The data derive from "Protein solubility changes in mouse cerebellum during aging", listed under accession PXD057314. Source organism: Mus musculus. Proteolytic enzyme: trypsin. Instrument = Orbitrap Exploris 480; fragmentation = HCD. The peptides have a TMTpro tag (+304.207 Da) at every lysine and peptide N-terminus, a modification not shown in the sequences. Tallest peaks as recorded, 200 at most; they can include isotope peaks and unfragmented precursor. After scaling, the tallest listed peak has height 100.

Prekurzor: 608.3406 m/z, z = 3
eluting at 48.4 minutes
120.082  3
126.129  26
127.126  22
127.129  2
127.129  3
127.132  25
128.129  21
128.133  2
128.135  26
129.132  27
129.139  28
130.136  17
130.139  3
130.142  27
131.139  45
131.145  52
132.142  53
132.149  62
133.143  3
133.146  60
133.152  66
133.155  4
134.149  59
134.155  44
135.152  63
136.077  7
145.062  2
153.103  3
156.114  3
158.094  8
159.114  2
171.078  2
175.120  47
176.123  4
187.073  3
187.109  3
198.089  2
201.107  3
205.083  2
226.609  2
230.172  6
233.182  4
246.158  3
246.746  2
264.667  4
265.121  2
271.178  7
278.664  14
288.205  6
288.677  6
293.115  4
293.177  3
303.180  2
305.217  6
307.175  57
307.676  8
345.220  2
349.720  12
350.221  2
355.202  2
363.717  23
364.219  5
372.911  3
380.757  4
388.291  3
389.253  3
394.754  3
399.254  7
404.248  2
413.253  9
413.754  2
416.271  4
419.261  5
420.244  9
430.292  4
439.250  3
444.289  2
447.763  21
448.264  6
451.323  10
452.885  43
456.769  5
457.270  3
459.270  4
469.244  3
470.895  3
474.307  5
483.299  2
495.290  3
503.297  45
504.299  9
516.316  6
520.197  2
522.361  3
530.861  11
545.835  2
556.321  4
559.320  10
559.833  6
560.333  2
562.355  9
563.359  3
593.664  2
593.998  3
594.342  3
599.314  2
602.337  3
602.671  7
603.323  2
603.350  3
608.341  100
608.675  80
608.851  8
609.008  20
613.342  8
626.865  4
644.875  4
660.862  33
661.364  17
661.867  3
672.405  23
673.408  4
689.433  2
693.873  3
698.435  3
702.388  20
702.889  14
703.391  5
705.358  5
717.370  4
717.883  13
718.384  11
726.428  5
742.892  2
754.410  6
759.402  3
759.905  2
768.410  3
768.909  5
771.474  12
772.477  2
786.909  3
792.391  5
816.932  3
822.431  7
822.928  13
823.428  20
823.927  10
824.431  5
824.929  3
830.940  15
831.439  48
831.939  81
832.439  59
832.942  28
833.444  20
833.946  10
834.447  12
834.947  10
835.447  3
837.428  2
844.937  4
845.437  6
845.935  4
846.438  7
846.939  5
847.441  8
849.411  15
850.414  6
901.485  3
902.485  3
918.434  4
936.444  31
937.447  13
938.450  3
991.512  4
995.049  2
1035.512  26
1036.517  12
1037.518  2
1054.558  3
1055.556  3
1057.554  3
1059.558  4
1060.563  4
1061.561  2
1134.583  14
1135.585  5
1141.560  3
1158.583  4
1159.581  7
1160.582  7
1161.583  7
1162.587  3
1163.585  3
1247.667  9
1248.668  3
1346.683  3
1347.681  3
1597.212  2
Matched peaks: 126.129 = tag reporter; 127.126 = tag reporter; 127.129 = tag reporter; 127.129 = tag reporter; 127.132 = tag reporter; 128.129 = tag reporter; 128.133 = tag reporter; 128.135 = tag reporter; 129.132 = tag reporter; 129.139 = tag reporter; 130.136 = tag reporter; 130.139 = tag reporter; 130.142 = tag reporter; 131.139 = tag reporter; 131.145 = tag reporter; 132.142 = tag reporter; 132.149 = tag reporter; 133.143 = tag reporter; 133.146 = tag reporter; 133.152 = tag reporter; 133.155 = tag reporter; 134.149 = tag reporter; 134.155 = tag reporter; 135.152 = tag reporter; 158.094 = y1-NH3; 175.120 = y1; 176.123 = y1 iso1; 271.178 = y2-NH3; 288.205 = y2; 288.677 = b2(2+); 305.217 = intact tag; 345.220 = b3(2+); 389.253 = y3; 394.754 = b4(2+); 420.244 = b1; 444.289 = b5(2+); 503.297 = y4; 504.299 = y4 iso1; 516.316 = b7(2+); 559.320 = b2-NH3; 559.833 = b8(2+); 560.333 = b8(2+) iso1; 594.342 = b9-H2O(2+); 602.337 = precursor-H2O(3+); 602.671 = precursor-NH3(3+); 603.350 = b9(2+); 608.341 = precursor(3+); 608.675 = precursor(3+) iso1; 609.008 = precursor(3+) iso2; 660.862 = b10(2+); 661.364 = b10(2+) iso1; 661.867 = b10(2+) iso2; 672.405 = b3-NH3; 673.408 = b3-NH3 iso1; 689.433 = b3; 693.873 = y13-NH3(2+); 702.388 = y13(2+); 702.889 = y13(2+) iso1; 703.391 = y13(2+) iso2; 705.358 = y6; 717.883 = b11(2+); 718.384 = b11(2+) iso1; 759.402 = b12-H2O(2+); 759.905 = b12-H2O(2+) iso1; 768.410 = b12(2+); 768.909 = b12(2+) iso1; 771.474 = b4-NH3; 772.477 = b4-NH3 iso1; 792.391 = y7; 849.411 = y8; 850.414 = y8 iso1; 918.434 = y9-H2O; 936.444 = y9; 937.447 = y9 iso1; 938.450 = y9 iso2; 1035.512 = y10; 1036.517 = y10 iso1; 1037.518 = y10 iso2; 1134.583 = y11; 1135.585 = y11 iso1; 1247.667 = y12; 1248.668 = y12 iso1
First choice: DRLVVSGSSDNTIR, confident, 99%
Monoisotopic mass: 1821.9869 Da | Mass error: +7.1 ppm | Intensity explained: 62% | Backbone bonds with an ion: 13 of 13 | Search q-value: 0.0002 | Order taken from the database: none